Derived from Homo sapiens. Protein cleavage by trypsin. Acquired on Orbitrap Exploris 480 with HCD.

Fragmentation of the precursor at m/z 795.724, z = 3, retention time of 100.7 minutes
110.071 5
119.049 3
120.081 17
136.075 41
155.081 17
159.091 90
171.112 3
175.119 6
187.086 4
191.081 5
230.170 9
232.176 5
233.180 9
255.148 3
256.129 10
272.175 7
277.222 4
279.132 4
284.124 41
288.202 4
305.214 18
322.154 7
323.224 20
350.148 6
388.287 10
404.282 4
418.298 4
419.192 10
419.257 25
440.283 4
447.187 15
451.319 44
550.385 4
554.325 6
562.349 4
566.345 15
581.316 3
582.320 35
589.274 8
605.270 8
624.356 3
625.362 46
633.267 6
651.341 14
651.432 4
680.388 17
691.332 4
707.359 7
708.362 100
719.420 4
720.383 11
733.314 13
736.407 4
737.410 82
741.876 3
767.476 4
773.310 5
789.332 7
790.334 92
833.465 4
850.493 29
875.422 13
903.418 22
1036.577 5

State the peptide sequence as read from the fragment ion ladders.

Converting the precursor at m/z 795.724 (3+) to neutral mass gives 2384.150 Da.

Stepping through the y ions from the C-terminus, beginning from water plus a proton (19.018):
y1 451.319: +432.301 = K(+304.21)
y2 566.345: +115.026 = D
y3 680.388: +114.043 = N
y4 737.410: +57.022 = G
y5 850.493: +113.083 = L/I
y6 1036.577: +186.084 = W
Remaining mass between the last y ion and MH+: 1348.58 = residues not identified by this step

b ions: N-terminus first, starting mass one proton (1.007):
b1 419.257: +418.250 = N with the terminal +304.21
b2 582.320: +163.063 = Y
b3 733.314: +150.994 = C(+47.98)
b4 790.334: +57.020 = G
b5 903.418: +113.084 = L/I

Between the cleavages of b 903.418 and y 1036.577, by the precursor mass: 446.17 = residues not identified by this step

Together the steps give (tmtpro)-NYC(triox)GL<gap 446.17>WLGNDK(tmtpro), with each open stretch written as its mass. L is written for L/I.

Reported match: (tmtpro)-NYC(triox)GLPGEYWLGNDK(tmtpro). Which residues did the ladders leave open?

PGEY weighs 446.180, for the gap of 446.17.
Total: 2384.160 Da calculated, 2384.150 Da from the precursor.

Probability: 90%
Assignments: b4 at 790.33; imm(W) at 159.09; y4 at 737.41; y1 at 451.32; int. PGE at 284.12; imm(Y) at 136.08; b2 at 582.32; y5 at 850.49; b1 at 419.26; b5 at 903.42; tag ion at 305.21; int. PG at 155.08; y3 at 680.39; int. PGEY at 447.19; y2 at 566.35; a5 at 875.42; b3 at 733.31; y4-NH3 at 720.38; int. YW-CO at 322.15; int. YW at 350.15; a2 at 554.33; int. PGEYW at 633.27; y6 at 1036.58; b4-NH3 at 773.31; y5-NH3 at 833.47; int. GL at 171.11; y10^2 at 741.88